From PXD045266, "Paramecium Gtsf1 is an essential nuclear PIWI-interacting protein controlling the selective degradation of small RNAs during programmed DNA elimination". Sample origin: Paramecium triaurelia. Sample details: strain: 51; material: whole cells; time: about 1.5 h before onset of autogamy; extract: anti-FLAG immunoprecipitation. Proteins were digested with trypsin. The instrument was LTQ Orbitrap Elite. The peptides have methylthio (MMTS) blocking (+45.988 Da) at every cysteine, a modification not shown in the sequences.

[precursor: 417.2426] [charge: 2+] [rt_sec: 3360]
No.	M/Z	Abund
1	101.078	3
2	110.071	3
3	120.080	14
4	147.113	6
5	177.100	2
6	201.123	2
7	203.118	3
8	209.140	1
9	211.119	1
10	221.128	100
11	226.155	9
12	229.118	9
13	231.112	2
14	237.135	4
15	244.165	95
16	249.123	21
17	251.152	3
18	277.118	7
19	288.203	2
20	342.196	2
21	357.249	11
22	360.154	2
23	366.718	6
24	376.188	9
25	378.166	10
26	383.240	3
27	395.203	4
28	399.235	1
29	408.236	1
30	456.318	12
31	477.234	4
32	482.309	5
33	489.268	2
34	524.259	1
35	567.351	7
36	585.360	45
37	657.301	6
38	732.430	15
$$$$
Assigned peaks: y1 +K (147.113); y2 +P (244.165); y3 +I (357.249); y4 +V (456.318); y5 +E (585.360); y6 +F (732.430); y6 2+ (366.718); b2 +TF (249.123); b3 +E (378.166); b4 +V (477.234); y2-H2O (226.155); y5-H2O (567.351); b2-H2O (231.112); b3-H2O (360.154); a2 (221.128); precursor-H2O 2+ (408.236); int(EV-CO) (201.123); int(EV) (229.118); int(FE) (277.118); int(FEV) (376.188); int(FEVI) (489.268); imm F (120.080)
Call: TFEVIPK
Confidence in the match: 0.99
Formula: C40H64N8O11
Share of listed intensity explained: 90%
Bonds covered: 6 of 6
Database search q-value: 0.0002
Neutral mass: 832.471 Da
Order not shown by the fragments: none